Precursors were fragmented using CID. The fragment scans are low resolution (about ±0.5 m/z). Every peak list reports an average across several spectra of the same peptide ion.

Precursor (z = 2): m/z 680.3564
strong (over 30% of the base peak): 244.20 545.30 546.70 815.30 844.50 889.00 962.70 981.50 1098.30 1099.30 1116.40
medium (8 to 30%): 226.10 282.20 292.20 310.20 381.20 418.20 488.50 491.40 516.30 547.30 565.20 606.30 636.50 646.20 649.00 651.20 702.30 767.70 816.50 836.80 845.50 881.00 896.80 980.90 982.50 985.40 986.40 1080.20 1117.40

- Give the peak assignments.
  y2-H2O+ (226.10) | y2+ (244.20) | y8++ (491.40) | b4+ (516.30) | y5+ (545.30) | b5+ (702.30) | b6+ (815.30) | y7+ (844.50) | y7+ M+1 (845.50) | y8+ (981.50) | y8+ M+1 (982.50) | b8-H2O+ (985.40) | b9+ (1116.40) | b9+ M+1 (1117.40)

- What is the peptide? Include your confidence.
  SYQHWISTIPK (confidence 0.99)

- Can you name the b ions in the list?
  b4, b5, b6 and b9.